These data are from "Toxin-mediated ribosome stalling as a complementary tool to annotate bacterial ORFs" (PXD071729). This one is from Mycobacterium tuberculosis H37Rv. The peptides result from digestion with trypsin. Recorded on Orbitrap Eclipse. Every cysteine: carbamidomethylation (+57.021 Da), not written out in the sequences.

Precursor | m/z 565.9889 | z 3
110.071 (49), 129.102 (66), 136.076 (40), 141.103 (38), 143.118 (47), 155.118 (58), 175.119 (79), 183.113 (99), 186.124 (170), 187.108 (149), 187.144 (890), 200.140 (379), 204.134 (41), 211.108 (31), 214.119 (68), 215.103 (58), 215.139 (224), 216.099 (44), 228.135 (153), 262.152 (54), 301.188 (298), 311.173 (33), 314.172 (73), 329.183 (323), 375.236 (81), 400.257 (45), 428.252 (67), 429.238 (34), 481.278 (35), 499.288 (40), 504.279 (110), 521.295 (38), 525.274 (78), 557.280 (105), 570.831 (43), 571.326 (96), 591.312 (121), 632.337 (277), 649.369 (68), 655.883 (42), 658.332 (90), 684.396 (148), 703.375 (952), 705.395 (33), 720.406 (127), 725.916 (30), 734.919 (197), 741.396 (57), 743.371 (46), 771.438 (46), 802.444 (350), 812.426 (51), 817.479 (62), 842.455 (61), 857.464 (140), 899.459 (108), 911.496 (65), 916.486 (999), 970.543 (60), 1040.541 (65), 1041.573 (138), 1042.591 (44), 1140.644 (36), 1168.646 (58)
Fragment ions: 110.07 immonium H, 129.10 y1-H2O, 136.08 immonium Y, 186.12 y2-H2O, 187.11 y2-NH3, 200.14 a2, 204.13 y2, 211.11 b2-NH3, 216.10 int(TGG), 228.14 b2, 301.19 y3, 311.17 b3-H2O, 329.18 b3, 429.24 y8(2+), 521.30 y10(2+), 570.83 y11(2+), 632.34 y6-NH3, 649.37 y6, 655.88 y13(2+), 684.40 y14(2+), 703.38 y7-NH3, 720.41 y7, 725.92 y15-H2O(2+), 734.92 y15(2+), 857.46 y8, 970.54 y9
Top candidate: NLTGGIVALHAGYKPGK
Assignment confidence: 98%
PTMs: none
Elemental formula: C77H126N22O21
Calculated mass: 1694.9468 Da
Precursor mass error: -1.1 ppm
Backbone bonds with an ion: 11 of 16
Protein match: Demethylmenaquinone methyltransferase (menG, P9WFR3)
Taxon: Mycobacterium tuberculosis
Precursor neutral mass: 1694.945 Da
Residues whose order the peaks leave open: N1-L2, G5-I6, G12-K14, G16-K17
Likely interfering peptide: TLNVAQELSR, charge 2, m/z 565.81; its peaks: 175.12 y1, 215.14 b2, 262.15 y2, 375.24 y3, 428.25 b4, 499.29 b5, 504.28 y4, 802.44 y7, 916.49 y8